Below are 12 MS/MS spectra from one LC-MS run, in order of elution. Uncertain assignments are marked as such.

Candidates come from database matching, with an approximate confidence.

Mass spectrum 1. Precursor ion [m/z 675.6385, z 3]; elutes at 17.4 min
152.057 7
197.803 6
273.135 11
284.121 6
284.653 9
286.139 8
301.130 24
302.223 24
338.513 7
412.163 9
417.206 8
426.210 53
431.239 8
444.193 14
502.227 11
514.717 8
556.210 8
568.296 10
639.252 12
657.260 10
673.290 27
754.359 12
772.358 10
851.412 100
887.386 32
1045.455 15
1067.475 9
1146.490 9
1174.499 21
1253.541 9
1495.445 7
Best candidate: TREN[Deamidated]GNVDASEPGEHQGAR, 90%
Backbone bonds with an ion: 9 of 18
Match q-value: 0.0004
Measured neutral mass: 2023.894 Da
Ion assignments:
284.65: y5 2+
286.14: internal-VDA
417.21: y8-H2O 2+
426.21: y8 2+
431.24: y4
444.19: b8 2+
502.23: b4
514.72: b10-NH3 2+
568.30: y5
673.29: b6
754.36: y7
772.36: b7
851.41: y8
887.39: b8
1045.46: b10
1174.50: b11
1253.54: y12

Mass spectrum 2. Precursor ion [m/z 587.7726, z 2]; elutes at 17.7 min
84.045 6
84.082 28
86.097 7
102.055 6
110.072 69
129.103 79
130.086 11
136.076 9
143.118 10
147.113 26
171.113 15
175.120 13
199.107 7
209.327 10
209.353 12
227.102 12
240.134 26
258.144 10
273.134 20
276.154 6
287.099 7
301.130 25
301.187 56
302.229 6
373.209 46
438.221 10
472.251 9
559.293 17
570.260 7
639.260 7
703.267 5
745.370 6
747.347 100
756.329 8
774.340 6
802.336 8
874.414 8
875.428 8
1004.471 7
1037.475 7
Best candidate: HYEGS[Formyl]TVPEK, 60% / HYEGST[Formyl]VPEK, 30%
The site of the modification is ambiguous.
Measured neutral mass: 1173.531 Da
Ion assignments under the best match:
84.05: E-H2O immonium
84.08: K-NH3 immonium
102.06: E immonium
110.07: H immonium
129.10: y1-H2O
130.09: y1-NH3
136.08: Y immonium
147.11: y1
258.14: y2-H2O
273.13: a2
276.15: y2
301.13: b2
373.21: y3
703.27: b6
745.37: y7
774.34: a7
802.34: b7
874.41: y8
1037.48: y9

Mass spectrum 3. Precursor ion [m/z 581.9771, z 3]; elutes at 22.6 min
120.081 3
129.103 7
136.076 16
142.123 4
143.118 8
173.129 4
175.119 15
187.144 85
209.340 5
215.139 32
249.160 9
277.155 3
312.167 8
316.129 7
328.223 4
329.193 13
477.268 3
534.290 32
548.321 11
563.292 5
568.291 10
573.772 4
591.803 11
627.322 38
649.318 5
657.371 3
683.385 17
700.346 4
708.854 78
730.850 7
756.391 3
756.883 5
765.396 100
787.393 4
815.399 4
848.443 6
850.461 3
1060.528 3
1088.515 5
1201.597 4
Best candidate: unknown
Measured neutral mass: 1742.909 Da

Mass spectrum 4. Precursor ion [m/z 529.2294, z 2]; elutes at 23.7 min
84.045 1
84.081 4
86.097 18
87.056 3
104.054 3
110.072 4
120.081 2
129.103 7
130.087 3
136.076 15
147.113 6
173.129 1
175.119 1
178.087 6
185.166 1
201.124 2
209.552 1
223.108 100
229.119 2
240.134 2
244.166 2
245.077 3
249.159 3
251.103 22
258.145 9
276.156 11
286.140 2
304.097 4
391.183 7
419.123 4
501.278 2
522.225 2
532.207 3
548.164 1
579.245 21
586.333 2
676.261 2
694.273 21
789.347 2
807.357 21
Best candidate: SYLN[Deamidated]GMDEK, 99%
Backbone bonds with an ion: 7 of 8
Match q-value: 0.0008
Measured neutral mass: 1056.444 Da
Ion assignments:
84.05: E-H2O immonium
84.08: K-NH3 immonium
86.10: L/I immonium
104.05: M immonium
129.10: y1-H2O
130.09: y1-NH3
136.08: Y immonium
147.11: y1
201.12: internal-LN[Deamidated]-CO
223.11: a2
229.12: internal-LN[Deamidated]
245.08: internal-DE
251.10: b2
258.15: y2-H2O
276.16: y2
286.14: internal-LN[Deamidated]G
304.10: internal-N[Deamidated]GM
391.18: y3
419.12: internal-N[Deamidated]GMD
522.23: y4
579.25: y5
676.26: y6-H2O
694.27: y6
789.35: y7-H2O
807.36: y7

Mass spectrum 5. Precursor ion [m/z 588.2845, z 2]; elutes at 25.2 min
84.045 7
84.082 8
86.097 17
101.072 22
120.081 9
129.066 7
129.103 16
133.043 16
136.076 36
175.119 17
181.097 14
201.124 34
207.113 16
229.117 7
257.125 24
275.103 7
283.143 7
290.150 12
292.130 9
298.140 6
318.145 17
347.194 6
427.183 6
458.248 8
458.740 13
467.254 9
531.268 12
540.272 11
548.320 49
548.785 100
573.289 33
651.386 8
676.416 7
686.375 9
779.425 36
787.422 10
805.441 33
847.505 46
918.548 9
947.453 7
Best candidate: DLC[Carbamidomethyl]TLPEAEK, 90%
Backbone bonds with an ion: 5 of 9
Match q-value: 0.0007
Measured neutral mass: 1174.554 Da
Ion assignments:
84.05: E-H2O immonium
84.08: K-NH3 immonium
86.10: L/I immonium
129.10: y1-H2O
133.04: C(cam) immonium
201.12: a2
229.12: b2
347.19: y3
573.29: y5
686.38: y6
787.42: y7
947.45: y8

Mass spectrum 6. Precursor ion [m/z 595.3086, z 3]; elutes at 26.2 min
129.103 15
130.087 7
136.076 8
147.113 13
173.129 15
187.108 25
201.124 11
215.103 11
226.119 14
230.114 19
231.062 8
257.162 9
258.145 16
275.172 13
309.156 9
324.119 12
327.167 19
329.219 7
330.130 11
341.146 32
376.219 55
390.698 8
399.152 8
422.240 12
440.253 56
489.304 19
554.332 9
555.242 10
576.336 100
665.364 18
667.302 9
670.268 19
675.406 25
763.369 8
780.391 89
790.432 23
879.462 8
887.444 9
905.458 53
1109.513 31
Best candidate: LPTQPQDVDDVSITQK, 98%
Backbone bonds with an ion: 11 of 15
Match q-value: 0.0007
Measured neutral mass: 1782.904 Da
Ion assignments:
129.10: y1-H2O
130.09: y1-NH3
147.11: y1
173.13: internal-SI-CO
187.11: internal-VS
201.12: internal-SI
215.10: internal-DV
226.12: internal-QP
230.11: internal-TQ
231.06: internal-DD
257.16: y2-H2O
258.15: y2-NH3
275.17: y2
309.16: internal-PTQ-H2O
327.17: internal-PTQ
330.13: internal-DVD
341.15: internal-PQD
376.22: y3
422.24: b4-H2O
440.25: b4
489.30: y4
555.24: internal-PQDVD
576.34: y5
665.36: b6
667.30: internal-PTQPQD
670.27: internal-PQDVDD
675.41: y6
763.37: b7-NH3
780.39: b7
790.43: y7
879.46: b8
887.44: y8-H2O
905.46: y8
1109.51: b10

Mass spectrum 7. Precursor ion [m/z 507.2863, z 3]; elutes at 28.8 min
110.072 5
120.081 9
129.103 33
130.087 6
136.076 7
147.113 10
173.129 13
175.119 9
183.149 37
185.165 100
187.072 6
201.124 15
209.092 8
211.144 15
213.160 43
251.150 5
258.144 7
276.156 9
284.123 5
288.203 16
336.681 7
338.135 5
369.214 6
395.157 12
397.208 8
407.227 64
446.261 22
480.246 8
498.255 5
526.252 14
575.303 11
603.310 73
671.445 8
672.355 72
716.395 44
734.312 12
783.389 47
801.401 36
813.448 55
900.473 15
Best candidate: KNFDNDIALVQLK at M+2, 50%
Measured neutral mass: 1518.837 Da (M+2 peak)
Ion assignments:
120.08: F immonium
129.10: y1-H2O
130.09: y1-NH3
147.11: y1
671.45: y6
734.31: b6

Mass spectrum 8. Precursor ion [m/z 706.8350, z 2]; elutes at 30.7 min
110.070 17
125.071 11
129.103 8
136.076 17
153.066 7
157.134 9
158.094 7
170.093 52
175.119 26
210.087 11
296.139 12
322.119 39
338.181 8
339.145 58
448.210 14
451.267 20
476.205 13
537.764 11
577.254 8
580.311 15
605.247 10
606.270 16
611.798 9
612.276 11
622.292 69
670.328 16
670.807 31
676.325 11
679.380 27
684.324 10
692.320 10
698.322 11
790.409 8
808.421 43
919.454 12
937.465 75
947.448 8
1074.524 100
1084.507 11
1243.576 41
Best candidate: unidentified
Measured neutral mass: 1411.655 Da

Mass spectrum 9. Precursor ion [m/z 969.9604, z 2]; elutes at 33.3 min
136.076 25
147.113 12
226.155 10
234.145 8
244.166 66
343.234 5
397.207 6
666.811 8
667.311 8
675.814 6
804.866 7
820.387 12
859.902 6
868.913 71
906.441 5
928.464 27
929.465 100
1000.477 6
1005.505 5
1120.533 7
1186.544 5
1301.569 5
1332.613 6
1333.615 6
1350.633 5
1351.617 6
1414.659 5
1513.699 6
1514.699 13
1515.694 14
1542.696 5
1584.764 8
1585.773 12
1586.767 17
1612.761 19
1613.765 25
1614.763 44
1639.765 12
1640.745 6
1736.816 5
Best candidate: TTPPQLDADGTYFLYSK with a sodium ion in place of a proton (+21.982 Da); the site is not settled, 90%
Measured neutral mass: 1937.906 Da
Ion assignments:
136.08: Y immonium
147.11: y1
234.15: y2
397.21: b4
820.39: y14 2+
859.90: y15-H2O 2+
868.91: y15 2+
1186.54: y10
1301.57: y11
1414.66: y12
1639.77: y14
1736.82: y15

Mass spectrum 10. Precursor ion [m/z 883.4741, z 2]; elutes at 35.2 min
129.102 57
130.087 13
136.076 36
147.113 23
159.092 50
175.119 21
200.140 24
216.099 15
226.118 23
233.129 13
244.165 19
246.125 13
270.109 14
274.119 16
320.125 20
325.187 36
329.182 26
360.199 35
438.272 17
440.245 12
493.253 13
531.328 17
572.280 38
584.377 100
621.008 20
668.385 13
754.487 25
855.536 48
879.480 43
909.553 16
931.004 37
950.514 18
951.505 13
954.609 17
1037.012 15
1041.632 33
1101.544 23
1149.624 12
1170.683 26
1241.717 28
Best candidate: YSSWAESVTGLPQVIK at M+1, 90%
Backbone bonds with an ion: 8 of 15
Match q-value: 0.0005
Measured neutral mass: 1764.934 Da (M+1 peak)
Ion assignments:
129.10: y1-H2O
130.09: y1-NH3
136.08: Y immonium
147.11: y1
159.09: W immonium
226.12: internal-PQ
246.13: internal-SW-CO
274.12: internal-SW
320.13: b3-H2O
325.19: internal-PQV
438.27: internal-LPQV
584.38: y5
754.49: y7
855.54: y8
954.61: y9
1041.63: y10
1170.68: y11
1241.72: y12

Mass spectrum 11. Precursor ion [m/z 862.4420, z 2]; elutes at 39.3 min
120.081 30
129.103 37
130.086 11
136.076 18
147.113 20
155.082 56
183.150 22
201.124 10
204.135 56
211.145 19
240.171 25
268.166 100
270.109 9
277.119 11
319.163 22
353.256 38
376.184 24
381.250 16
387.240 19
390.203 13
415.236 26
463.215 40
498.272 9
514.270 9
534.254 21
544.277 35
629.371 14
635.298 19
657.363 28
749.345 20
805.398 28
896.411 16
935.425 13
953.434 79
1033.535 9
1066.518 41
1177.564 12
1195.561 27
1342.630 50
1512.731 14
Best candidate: IPGIFELGFNTASGN[Deamidated]GK at M+1, 60%
Measured neutral mass: 1722.869 Da (M+1 peak)
Ion assignments:
120.08: F immonium
129.10: y1-H2O
130.09: y1-NH3
147.11: y1
155.08: internal-PG
183.15: a2
204.14: y2
211.15: b2
240.17: a3
268.17: b3
277.12: internal-FE
319.16: y3
353.26: a4
376.18: y4
381.25: b4
390.20: internal-IFE
415.24: internal-PGIF
463.22: y5
534.25: y6
544.28: internal-PGIFE
629.37: a6
635.30: y7
657.36: b6
749.35: y8
805.40: y16 2+
896.41: y9
935.43: y10-H2O
953.43: y10
1066.52: y11
1195.56: y12
1342.63: y13
1512.73: y15

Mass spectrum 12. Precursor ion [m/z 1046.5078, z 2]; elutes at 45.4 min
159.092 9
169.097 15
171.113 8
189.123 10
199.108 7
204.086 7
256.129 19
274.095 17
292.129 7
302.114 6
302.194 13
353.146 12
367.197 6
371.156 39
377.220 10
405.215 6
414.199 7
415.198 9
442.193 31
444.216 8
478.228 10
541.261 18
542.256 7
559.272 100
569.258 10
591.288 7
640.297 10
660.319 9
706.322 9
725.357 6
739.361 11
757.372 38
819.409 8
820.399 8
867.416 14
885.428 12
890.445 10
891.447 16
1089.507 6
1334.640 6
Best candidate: FSGLWDLASEVQPTPASDAV at M+2, 98%
Backbone bonds with an ion: 11 of 19
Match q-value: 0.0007
Measured neutral mass: 2091.001 Da (M+2 peak)
Ion assignments:
159.09: W immonium
169.10: internal-PA
171.11: y2-H2O
189.12: y2
199.11: internal-PT
256.13: internal-PAS
292.13: b3
302.11: internal-WD
367.20: internal-PTPA
371.16: internal-PASD
377.22: a4
405.22: b4
415.20: internal-LWD
442.19: internal-PASDA
444.22: y5-H2O
541.26: y6-H2O
559.27: y6
569.26: internal-PTPASD
591.29: b5
660.32: y7
706.32: b6
739.36: y8-H2O
757.37: y8
819.41: b7
867.42: y9-H2O
885.43: y9
890.45: b8
891.45: b8 iso1

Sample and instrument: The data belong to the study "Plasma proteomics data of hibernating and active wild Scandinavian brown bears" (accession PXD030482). This sample is of Ursus arctos arctos origin. Conditions of this sample: material: blood plasma (EDTA); extract: 50K MWCO filter permeate. The peptides result from digestion with trypsin. Peptides were fragmented with HCD and the spectra were recorded on Q Exactive HF.